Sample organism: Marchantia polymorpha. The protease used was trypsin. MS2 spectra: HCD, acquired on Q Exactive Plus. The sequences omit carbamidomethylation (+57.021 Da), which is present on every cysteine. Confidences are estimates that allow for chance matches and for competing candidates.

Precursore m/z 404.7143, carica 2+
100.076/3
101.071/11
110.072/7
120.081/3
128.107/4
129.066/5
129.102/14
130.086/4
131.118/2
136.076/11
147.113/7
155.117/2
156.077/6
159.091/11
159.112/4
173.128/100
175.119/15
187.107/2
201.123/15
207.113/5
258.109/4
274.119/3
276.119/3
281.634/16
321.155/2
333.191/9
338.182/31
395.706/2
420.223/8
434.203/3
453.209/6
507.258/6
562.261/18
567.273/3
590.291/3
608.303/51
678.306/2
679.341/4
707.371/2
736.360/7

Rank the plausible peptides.
TVTSSWK
How sure: 99%

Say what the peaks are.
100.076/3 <unknown>
101.071/11 <unknown>
110.072/7 <unknown>
120.081/3 <unknown>
128.107/4 <unknown>
129.066/5 <unknown>
129.102/14 <y1-H2O>
130.086/4 <y1-NH3>
131.118/2 <unknown>
136.076/11 <unknown>
147.113/7 <y1>
155.117/2 <unknown>
156.077/6 <unknown>
159.091/11 <immonium W>
159.112/4 <unknown>
173.128/100 <a2>
175.119/15 <unknown>
187.107/2 <unknown>
201.123/15 <b2>
207.113/5 <unknown>
258.109/4 <int. TSS-H2O>
274.119/3 <int. SW>
276.119/3 <int. TSS>
281.634/16 <unknown>
321.155/2 <unknown>
333.191/9 <y2>
338.182/31 <unknown>
395.706/2 <prec-H2O^2>
420.223/8 <y3>
434.203/3 <unknown>
453.209/6 <unknown>
507.258/6 <y4>
562.261/18 <unknown>
567.273/3 <unknown>
590.291/3 <y5-H2O>
608.303/51 <y5>
678.306/2 <unknown>
679.341/4 <unknown>
707.371/2 <y6>
736.360/7 <unknown>

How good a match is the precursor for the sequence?
We calculate m/z 404.7136, so the error is +1.7 ppm.